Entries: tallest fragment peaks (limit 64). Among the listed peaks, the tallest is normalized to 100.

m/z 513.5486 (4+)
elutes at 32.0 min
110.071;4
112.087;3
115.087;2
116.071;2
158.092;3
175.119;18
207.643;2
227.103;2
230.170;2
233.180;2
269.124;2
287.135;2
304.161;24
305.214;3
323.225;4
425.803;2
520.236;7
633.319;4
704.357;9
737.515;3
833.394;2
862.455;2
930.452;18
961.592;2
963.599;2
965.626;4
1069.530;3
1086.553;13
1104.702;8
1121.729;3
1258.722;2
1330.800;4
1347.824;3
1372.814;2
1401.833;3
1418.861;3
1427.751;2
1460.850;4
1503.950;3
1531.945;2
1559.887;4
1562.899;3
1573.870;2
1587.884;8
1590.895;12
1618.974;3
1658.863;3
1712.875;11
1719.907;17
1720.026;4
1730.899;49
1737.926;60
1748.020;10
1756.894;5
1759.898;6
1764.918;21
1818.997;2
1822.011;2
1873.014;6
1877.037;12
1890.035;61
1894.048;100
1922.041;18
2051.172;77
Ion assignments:
p 2051.172
y2 304.161
y1 175.119
y8 930.452
y9 1086.553
b10 1748.020
y6 704.357
b4-NH3 1104.702
y4 520.236
b3 965.626
a10 1720.026
b6-NH3 1330.800
y5 633.319
imm. R-NH3 112.087
b1 737.515
b6 1347.824
y1-NH3 158.092
b9 1618.974
a8 1503.950
y9-NH3 1069.530
b7-NH3 1401.833
b4 1121.729
whole tag 305.214
b7 1418.861
y2-NH3 287.135
b2(2+) 425.803
b8 1531.945
y7 833.394
Peptide call: [+304.2071]-K[+304.2071]IDRPEAISEER
Estimated confidence: high
Chemical formula: C76[13C]14H153N21[15N]4O28
Calculated monoisotopic mass: 2050.1668 Da
Mass error: -0.7 ppm
Bonds covered: 11 of 11
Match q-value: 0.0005
Species: Rattus norvegicus
Order taken from the database: none

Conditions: Organism(s): Rattus norvegicus. Experimental condition: material: hippocampus; time: aged (70 weeks old at start); tmt mix: ethanol gavage and water gavage rats; fraction: 1. Peptides were generated by digestion with trypsin. These spectra were measured on Q Exactive HF.